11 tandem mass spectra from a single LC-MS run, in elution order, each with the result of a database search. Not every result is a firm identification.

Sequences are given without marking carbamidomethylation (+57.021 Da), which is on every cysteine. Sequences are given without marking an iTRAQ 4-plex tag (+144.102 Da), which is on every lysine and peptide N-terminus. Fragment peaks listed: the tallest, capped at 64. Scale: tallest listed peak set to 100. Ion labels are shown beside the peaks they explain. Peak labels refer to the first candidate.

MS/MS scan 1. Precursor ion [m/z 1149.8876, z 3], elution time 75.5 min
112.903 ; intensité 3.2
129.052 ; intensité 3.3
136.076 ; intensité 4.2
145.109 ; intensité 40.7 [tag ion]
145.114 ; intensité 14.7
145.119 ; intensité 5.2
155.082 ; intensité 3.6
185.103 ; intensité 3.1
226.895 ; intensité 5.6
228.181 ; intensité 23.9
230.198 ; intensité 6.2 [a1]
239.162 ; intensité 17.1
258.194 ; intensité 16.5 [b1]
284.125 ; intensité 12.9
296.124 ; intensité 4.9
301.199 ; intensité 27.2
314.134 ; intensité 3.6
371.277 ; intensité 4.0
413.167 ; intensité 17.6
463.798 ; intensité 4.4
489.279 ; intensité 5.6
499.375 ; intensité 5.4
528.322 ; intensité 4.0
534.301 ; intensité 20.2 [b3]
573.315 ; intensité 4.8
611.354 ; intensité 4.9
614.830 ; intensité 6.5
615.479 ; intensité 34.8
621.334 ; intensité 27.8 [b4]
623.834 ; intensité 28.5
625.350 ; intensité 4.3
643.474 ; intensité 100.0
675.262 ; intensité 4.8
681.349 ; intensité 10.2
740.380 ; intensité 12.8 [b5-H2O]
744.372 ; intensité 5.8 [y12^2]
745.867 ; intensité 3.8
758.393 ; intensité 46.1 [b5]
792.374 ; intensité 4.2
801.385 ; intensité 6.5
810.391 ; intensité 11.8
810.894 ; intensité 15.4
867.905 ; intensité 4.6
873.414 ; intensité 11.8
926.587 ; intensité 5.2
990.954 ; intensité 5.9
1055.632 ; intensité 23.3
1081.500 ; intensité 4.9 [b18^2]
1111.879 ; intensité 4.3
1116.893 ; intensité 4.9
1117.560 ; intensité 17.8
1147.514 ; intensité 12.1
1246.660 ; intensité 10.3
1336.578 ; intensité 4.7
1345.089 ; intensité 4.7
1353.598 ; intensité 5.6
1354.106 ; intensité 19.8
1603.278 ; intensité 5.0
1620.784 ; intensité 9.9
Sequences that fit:
  IEFSHQPGDSFNVTCPNSDREVEELLQR	60%

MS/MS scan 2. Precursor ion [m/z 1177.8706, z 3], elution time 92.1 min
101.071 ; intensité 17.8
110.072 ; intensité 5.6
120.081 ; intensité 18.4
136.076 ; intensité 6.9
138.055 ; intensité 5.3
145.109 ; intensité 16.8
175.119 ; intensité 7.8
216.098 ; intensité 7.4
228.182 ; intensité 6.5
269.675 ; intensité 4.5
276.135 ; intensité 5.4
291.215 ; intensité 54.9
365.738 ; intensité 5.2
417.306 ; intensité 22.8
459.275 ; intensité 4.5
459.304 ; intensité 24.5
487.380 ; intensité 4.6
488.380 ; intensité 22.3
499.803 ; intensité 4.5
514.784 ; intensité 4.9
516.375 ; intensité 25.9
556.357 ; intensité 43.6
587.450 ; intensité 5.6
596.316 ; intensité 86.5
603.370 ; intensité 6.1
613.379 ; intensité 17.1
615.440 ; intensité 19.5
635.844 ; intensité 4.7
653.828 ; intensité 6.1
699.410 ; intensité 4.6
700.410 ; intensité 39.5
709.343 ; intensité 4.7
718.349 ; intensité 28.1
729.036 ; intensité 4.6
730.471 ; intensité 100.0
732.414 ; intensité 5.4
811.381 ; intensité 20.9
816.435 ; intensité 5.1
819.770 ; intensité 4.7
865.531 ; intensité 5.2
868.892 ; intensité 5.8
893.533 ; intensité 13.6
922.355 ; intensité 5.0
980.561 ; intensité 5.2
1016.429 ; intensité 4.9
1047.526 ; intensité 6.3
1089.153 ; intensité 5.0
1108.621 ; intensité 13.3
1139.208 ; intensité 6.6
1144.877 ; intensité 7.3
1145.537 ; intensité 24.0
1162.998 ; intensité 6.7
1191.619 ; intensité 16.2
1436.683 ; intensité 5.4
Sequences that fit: not identified

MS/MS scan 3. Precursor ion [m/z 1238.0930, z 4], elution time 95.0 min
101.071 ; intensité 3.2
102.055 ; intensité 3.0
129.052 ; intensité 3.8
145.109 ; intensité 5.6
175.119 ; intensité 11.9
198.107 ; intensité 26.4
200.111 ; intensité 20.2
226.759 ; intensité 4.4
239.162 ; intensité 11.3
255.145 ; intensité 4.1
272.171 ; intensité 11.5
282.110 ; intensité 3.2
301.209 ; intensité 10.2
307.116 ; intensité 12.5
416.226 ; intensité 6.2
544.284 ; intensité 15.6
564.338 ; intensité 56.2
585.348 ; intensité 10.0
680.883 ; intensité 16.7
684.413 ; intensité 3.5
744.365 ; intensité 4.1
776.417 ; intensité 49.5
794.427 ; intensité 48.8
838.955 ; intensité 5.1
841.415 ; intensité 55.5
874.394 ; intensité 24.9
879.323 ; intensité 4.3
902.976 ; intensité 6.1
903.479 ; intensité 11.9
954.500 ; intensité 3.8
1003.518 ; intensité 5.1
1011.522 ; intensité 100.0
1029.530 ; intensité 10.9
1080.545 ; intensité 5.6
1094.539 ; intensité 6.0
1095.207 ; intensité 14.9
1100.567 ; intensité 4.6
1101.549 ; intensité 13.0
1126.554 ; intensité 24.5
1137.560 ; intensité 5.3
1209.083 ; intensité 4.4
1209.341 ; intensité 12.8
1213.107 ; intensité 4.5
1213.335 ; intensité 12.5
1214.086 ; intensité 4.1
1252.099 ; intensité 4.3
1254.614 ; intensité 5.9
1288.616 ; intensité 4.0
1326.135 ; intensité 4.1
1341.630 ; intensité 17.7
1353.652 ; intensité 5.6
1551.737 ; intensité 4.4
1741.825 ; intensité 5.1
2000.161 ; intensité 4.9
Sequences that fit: unknown

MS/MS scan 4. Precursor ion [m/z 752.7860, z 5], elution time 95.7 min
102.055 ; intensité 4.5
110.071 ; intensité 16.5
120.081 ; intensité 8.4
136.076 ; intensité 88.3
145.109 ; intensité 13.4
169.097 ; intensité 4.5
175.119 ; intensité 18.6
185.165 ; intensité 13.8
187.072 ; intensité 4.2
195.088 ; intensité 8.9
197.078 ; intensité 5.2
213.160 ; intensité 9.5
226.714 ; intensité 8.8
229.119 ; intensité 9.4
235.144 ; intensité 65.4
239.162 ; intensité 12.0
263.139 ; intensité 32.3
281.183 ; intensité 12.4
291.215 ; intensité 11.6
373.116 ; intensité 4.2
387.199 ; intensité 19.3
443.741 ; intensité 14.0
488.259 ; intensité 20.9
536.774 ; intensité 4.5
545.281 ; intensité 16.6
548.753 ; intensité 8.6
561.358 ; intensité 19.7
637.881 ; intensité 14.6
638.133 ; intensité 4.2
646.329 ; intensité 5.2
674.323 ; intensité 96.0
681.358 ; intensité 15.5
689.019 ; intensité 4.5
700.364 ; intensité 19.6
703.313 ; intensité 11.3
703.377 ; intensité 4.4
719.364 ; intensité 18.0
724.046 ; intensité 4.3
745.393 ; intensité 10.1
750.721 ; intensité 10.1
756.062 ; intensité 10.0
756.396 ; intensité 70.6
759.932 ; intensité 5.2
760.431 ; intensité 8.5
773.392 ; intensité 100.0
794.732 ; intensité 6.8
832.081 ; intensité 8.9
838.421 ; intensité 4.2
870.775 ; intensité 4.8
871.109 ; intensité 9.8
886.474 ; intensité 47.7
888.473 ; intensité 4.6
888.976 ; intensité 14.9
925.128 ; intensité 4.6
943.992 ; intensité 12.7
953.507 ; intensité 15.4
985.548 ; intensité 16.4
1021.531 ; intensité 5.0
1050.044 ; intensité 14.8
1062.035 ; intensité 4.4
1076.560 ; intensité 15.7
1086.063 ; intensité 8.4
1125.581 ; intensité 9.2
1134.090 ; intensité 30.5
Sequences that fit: unassigned

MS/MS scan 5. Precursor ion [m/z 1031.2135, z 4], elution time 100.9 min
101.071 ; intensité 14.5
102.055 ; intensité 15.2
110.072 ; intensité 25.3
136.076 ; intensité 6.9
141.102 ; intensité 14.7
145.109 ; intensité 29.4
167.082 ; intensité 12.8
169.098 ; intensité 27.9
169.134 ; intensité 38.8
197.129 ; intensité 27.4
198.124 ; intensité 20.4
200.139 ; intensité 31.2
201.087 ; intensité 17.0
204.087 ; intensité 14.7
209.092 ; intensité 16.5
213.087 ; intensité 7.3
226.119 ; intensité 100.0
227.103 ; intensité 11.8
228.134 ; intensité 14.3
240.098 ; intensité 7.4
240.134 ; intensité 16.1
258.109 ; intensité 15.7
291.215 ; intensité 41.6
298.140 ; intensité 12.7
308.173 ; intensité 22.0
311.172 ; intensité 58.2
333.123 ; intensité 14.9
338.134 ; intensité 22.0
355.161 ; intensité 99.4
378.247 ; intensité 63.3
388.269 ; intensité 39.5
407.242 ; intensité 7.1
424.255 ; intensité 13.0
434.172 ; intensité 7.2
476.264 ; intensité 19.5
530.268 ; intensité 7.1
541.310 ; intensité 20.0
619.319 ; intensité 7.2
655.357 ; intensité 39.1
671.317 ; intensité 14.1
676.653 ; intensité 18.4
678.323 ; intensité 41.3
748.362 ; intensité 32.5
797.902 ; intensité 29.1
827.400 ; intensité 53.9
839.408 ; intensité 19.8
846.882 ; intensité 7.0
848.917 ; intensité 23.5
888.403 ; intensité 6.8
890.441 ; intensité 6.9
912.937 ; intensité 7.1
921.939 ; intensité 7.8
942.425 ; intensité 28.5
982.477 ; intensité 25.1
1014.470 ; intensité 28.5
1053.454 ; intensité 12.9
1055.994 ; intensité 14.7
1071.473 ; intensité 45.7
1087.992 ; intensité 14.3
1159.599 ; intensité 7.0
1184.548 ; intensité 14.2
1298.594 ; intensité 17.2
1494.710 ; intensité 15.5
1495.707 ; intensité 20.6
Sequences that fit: no reliable match

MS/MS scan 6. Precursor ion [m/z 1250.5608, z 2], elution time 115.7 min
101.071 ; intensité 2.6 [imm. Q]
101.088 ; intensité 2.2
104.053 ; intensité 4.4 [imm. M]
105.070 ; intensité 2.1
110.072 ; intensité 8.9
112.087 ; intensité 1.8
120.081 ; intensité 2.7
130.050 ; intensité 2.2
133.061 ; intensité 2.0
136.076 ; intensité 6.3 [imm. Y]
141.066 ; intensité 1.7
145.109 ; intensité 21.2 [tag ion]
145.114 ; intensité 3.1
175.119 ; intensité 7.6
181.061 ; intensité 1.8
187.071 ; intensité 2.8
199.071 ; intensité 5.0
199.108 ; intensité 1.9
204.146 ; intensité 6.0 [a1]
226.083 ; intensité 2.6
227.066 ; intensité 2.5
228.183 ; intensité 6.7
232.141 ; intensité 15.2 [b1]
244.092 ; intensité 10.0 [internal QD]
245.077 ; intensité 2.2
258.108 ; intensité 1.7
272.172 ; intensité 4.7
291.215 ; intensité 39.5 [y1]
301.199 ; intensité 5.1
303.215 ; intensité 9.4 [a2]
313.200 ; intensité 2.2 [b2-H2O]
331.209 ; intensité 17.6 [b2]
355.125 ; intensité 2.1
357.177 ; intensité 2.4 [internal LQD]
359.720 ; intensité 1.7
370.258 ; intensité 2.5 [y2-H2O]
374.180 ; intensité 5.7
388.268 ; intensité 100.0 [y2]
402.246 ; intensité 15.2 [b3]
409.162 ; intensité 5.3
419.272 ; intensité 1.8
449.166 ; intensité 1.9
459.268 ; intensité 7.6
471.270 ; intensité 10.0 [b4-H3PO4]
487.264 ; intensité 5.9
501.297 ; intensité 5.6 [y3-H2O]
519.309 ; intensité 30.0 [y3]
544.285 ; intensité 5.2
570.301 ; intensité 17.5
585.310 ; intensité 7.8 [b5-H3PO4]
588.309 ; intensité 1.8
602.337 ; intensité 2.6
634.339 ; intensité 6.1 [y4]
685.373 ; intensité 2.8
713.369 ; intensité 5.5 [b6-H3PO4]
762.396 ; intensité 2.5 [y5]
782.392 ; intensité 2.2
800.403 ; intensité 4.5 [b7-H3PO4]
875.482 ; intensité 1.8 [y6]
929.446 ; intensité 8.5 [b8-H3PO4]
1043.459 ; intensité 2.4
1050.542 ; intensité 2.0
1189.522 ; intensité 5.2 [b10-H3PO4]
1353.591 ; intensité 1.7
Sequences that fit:
  SVAS(ph)NQSEMEYSSLQDMPK via the M+1 peak	90%
Chemical formula: C95[13C]6H164N25[15N]2O40PS2; Order taken from the database: S4-S13

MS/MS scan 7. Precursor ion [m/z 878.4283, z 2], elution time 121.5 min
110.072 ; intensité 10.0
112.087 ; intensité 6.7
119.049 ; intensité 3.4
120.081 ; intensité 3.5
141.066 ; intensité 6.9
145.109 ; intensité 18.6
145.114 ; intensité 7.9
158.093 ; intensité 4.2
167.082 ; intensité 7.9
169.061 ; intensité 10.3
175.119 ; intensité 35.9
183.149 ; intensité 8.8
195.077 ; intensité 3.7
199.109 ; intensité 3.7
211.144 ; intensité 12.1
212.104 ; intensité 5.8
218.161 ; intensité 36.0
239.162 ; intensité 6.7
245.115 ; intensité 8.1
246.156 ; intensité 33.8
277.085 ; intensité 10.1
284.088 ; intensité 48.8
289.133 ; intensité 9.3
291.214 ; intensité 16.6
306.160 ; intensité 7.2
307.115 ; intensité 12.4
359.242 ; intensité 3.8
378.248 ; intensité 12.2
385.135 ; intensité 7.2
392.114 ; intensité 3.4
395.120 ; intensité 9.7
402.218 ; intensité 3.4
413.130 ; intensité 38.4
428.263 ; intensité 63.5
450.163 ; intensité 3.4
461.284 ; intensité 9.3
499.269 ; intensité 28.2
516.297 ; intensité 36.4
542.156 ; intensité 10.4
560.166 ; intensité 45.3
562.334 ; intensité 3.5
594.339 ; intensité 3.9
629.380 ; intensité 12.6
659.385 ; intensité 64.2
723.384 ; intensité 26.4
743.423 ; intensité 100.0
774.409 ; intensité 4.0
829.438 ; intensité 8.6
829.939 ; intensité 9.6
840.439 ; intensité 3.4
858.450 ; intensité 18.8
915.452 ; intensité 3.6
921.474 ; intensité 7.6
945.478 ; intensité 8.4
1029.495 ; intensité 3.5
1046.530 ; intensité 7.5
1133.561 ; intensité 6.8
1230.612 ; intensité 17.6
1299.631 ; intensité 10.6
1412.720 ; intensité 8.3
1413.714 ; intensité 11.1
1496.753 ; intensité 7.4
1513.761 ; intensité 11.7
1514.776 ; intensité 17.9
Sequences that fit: no confident match

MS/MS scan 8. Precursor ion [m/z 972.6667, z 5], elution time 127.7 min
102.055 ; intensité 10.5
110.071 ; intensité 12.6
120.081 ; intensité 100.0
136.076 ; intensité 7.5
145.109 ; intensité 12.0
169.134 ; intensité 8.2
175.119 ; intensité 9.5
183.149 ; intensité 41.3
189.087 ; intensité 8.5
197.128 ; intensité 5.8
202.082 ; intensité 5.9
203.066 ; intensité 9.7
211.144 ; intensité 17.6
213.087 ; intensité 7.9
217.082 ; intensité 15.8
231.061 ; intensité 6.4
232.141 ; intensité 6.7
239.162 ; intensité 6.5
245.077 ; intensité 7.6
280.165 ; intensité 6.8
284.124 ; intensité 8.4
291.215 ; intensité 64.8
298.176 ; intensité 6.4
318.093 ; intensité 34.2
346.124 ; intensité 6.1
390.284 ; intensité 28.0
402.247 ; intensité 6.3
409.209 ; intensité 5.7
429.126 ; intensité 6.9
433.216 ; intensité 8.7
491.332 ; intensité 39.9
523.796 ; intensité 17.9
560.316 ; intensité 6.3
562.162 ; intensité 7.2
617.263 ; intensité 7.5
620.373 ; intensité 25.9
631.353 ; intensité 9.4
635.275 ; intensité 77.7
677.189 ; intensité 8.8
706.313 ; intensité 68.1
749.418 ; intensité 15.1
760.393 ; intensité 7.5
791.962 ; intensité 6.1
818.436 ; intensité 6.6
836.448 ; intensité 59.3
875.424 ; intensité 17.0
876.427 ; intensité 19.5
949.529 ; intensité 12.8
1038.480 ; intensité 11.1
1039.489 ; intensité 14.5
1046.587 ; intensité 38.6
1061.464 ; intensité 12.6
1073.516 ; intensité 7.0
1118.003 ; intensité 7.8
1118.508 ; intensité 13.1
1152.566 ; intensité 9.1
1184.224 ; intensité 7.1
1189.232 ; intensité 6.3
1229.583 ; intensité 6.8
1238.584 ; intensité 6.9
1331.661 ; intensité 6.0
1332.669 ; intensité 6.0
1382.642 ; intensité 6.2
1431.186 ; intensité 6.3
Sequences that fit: not identified

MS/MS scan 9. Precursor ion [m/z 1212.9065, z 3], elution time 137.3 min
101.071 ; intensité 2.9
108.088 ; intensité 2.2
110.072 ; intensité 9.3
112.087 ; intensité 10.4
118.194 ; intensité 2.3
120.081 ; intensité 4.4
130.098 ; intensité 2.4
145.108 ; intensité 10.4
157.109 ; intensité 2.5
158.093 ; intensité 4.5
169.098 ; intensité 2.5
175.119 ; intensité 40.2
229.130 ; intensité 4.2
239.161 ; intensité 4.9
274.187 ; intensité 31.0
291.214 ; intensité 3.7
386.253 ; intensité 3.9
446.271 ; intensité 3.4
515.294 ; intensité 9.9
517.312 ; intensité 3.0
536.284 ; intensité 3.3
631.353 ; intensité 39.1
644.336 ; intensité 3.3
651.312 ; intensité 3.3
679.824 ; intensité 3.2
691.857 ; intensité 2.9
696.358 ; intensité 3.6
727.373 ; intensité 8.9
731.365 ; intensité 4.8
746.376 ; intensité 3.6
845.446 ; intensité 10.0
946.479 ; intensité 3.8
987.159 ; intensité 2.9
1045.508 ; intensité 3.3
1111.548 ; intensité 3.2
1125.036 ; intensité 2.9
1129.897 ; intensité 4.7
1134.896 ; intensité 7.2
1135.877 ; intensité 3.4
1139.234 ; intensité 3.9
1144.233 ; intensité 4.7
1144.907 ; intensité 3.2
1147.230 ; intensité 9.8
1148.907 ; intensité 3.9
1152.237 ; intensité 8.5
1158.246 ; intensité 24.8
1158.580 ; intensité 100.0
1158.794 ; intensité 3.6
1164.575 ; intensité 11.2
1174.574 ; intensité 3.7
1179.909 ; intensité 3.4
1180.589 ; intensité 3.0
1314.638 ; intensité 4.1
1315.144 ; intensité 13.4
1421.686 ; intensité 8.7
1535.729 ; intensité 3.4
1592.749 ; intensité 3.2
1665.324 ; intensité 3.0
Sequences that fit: not identified

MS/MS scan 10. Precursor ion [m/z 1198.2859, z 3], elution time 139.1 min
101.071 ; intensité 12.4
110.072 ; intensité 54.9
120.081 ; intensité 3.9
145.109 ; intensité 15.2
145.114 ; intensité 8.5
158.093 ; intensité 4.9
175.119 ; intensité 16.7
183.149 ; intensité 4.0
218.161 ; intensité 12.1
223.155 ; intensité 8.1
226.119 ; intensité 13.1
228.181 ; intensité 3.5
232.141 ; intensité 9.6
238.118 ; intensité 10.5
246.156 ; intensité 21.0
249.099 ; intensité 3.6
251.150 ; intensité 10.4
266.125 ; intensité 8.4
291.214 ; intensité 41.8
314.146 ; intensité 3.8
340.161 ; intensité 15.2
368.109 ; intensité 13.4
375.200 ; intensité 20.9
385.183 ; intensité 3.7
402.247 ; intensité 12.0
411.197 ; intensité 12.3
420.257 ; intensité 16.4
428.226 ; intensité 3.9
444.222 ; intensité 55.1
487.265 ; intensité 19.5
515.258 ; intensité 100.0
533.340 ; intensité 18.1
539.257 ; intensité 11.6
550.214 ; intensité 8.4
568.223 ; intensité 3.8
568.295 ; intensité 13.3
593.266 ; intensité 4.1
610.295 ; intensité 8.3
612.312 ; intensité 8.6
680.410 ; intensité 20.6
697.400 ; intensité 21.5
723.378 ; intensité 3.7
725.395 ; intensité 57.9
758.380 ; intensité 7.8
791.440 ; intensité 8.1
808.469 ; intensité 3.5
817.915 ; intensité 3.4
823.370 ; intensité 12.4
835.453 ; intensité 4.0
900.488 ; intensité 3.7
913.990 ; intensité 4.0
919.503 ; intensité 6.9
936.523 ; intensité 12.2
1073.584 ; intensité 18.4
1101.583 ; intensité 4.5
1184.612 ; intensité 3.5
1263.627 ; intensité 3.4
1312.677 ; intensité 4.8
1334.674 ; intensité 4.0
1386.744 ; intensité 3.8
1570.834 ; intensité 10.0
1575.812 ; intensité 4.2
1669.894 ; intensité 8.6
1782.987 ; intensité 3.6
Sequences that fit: no confident match

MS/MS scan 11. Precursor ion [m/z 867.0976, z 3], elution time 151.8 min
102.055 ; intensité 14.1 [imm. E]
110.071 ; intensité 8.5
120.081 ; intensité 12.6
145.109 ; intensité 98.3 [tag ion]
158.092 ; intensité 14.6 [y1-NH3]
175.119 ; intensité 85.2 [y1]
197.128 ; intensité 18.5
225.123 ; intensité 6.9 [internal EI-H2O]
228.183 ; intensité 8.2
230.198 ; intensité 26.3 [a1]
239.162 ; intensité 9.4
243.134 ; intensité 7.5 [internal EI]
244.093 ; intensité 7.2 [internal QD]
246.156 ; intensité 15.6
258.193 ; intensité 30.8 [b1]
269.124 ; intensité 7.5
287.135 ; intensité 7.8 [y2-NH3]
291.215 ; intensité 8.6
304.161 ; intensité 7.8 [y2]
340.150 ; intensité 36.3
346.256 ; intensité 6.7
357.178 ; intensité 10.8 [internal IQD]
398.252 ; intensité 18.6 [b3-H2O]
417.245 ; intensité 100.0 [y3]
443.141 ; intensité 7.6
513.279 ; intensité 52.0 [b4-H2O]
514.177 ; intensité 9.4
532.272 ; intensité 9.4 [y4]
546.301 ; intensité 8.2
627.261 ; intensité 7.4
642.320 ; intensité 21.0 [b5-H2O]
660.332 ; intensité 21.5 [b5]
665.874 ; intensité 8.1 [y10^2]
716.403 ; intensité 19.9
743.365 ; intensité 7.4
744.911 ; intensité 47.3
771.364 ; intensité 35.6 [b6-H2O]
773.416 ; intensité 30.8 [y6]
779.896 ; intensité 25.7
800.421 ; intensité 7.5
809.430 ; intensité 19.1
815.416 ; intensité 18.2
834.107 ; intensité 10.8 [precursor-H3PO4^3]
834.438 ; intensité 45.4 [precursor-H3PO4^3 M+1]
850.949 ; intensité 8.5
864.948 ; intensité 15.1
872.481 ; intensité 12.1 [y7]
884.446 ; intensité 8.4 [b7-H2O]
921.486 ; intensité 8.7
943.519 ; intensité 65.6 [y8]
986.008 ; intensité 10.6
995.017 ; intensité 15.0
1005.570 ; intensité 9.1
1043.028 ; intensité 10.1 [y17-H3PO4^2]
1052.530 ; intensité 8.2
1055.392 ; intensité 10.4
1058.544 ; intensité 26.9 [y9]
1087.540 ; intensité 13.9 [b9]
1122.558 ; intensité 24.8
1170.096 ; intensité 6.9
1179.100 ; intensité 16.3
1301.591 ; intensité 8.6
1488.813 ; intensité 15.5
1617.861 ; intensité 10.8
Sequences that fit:
  IASDEEIQGT(ph)KDAVIQDLER via the M+1 peak	90%
Chemical formula: C101[13C]6H181N28[15N]2O42P; Order taken from the database: A2-E5, E6-G9, I15-Q16

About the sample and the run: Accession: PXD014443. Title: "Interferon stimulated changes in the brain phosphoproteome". The analysed material came from Mus musculus. The study asks how type I interferon (IFN-α) changes protein phosphorylation in the brain. Primary mouse microglia and astrocytes were treated with IFN-α for 0, 5, 15 and 30 min, and cerebella of transgenic GIFN39 mice with brain-targeted IFN-α production were compared with wild-type mice. Conditions were multiplexed with isobaric labels, and peptides were split into phospho-enriched and non-phosphorylated populations with HILIC fractionation. Protein cleavage by trypsin. Instrument of acquisition: Q Exactive.